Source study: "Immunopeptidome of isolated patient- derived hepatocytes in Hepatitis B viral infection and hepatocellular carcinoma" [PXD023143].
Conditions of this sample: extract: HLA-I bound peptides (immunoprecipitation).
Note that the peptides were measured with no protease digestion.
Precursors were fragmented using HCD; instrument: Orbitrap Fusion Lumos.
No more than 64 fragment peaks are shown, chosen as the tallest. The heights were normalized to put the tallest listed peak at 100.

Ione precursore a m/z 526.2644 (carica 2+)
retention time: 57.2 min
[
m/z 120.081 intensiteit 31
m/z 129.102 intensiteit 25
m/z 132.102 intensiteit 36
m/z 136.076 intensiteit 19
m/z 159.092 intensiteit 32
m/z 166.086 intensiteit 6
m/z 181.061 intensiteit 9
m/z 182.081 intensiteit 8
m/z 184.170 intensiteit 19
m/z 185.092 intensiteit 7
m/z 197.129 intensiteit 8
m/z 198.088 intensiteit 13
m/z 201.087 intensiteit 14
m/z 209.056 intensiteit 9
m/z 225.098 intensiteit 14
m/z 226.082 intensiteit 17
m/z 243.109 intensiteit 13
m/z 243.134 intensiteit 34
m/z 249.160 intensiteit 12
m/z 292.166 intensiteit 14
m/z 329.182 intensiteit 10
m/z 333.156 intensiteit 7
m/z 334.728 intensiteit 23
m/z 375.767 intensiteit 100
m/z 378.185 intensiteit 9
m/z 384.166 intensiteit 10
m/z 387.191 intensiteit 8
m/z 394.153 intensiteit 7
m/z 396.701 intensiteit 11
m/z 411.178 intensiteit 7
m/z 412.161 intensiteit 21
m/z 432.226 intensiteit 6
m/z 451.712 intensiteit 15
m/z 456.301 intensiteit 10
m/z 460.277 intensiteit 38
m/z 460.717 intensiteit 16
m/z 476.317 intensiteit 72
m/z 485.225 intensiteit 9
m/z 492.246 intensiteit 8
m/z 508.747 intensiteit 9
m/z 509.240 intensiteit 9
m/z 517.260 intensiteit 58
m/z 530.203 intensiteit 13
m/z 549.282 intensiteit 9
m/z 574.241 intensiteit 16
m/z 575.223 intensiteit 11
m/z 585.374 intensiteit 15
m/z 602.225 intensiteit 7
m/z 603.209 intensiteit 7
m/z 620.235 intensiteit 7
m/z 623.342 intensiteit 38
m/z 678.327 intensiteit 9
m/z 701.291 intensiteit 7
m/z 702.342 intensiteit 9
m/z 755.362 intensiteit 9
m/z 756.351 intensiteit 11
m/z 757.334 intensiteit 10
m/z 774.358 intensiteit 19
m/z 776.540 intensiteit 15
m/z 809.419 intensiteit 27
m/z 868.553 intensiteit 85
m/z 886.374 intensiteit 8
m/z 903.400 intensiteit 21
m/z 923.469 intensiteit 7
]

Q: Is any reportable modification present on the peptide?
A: No.

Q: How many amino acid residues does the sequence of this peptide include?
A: The peptide has 8 residues.

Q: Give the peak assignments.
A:
y1 132.10
imm(Y) 136.08
imm(W) 159.09
int(AE) 201.09
b2-H2O 225.10
b2-NH3 226.08
b2 243.11
y2-H2O 243.13
int(YK) 292.17
int(KAE) 329.18
b6-H2O(2+) 387.19
y6-NH3(2+) 396.70
b3-H2O 411.18
b3-NH3 412.16
b7-H2O(2+) 451.71
y4 460.28
b7(2+) 460.72
int(YKAE) 492.25
precursor-H2O(2+) 517.26
int(WYKA) 549.28
b4-H2O 574.24
b4-NH3 575.22
y5 623.34
b5-H2O 702.34
b6-NH3 774.36
y6 809.42
b7-NH3 903.40
y7 923.47

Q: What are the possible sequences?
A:
1. QNWYKAEL - 99%

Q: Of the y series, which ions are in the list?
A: y1, y4, y5, y6 and y7.